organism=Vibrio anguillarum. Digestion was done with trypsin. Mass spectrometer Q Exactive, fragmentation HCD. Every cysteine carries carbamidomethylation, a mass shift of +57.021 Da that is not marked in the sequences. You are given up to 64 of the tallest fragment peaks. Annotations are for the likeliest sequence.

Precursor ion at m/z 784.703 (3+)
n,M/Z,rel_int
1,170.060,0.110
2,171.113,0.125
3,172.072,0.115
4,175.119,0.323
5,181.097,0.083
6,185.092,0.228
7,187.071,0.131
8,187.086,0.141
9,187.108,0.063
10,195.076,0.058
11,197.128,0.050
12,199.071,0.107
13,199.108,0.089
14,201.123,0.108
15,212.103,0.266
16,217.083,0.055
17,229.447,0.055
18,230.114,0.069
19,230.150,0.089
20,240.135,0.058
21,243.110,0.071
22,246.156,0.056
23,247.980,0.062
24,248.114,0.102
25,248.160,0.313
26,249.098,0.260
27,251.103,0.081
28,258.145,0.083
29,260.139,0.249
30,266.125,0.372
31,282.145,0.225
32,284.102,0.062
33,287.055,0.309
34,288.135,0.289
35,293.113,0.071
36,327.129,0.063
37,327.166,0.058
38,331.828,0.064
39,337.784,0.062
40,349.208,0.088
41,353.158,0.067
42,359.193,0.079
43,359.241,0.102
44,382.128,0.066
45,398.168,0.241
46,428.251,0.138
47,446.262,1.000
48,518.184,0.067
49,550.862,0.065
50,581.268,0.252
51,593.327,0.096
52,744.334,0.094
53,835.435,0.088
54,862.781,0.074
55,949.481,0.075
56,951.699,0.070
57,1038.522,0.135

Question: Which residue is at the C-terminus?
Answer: Residue: lysine (K).

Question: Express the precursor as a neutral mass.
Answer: The value is 2351.087 Da, the product of (m/z − 1.00728) and 3.

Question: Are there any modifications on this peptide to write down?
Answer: The answer is no.

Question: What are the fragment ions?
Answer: y2 at 248.160, y3 at 349.208, y4 at 446.262, y5 at 593.327, y8 at 835.435, y9 at 949.481, b2 at 266.125, b3 at 353.158, b5 at 581.268, b6 at 744.334, y2-18 at 230.150, y4-18 at 428.251, b2-18 at 248.114, b2-17 at 249.098, internal GVT-18 at 240.135, internal GNA at 243.110, internal GVT at 258.145

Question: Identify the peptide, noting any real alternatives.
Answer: HQSIDYESGVTWNGNAFPTTK
Conf.: 0.99
Could also be: n/a

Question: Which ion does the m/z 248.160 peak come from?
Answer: The ion y2 accounts for m/z 248.160: the last 2 residues (TK), charge 1+.

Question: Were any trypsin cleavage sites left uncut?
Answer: Missed sites: 0.